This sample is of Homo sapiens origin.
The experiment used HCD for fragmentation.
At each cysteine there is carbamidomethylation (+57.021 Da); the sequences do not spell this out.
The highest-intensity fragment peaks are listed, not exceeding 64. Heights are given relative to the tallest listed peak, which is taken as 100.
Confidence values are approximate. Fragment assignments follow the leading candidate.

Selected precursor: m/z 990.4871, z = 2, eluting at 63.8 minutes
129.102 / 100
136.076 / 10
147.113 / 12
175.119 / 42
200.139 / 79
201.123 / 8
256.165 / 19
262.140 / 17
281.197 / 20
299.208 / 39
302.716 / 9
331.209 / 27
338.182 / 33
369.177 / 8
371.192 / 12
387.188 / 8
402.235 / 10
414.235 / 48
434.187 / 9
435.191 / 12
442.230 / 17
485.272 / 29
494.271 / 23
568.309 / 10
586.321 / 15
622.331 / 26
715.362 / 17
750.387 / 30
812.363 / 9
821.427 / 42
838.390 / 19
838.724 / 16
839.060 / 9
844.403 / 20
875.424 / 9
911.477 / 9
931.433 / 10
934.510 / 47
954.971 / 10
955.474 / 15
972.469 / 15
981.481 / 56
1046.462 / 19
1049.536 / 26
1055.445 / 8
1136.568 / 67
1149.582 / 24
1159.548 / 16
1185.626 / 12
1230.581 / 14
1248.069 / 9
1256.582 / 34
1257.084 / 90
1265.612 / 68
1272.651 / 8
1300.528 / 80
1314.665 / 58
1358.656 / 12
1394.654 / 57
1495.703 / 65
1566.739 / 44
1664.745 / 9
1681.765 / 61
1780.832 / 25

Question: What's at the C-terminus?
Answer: Arginine, i.e. R.

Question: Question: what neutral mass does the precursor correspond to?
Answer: From (m/z − 1.00728) × 2 we get 1978.960 Da.

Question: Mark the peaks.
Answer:
175.119: y1
331.209: y3
494.271: y4
622.331: y5
750.387: y6
821.427: y7
934.510: y8
1049.536: y9
1136.568: y10
1265.612: y11
1394.654: y12
1495.703: y13
1566.739: y14
1681.765: y15
1780.832: y16
954.971: y17++
200.139: b2
299.208: b3
414.235: b4
485.272: b5
586.321: b6
715.362: b7
844.403: b8
931.433: b9
1046.462: b10
1159.548: b11
1230.581: b12
1664.745: y15-NH3
281.197: b3-H2O
568.309: b6-H2O
981.481: precursor-H2O++
387.188: VDAT internal
136.076: imm(Y)
955.474: y17++ 13C

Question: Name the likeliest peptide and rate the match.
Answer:
#1 AKVDATEESDLAQQYGVR (99%)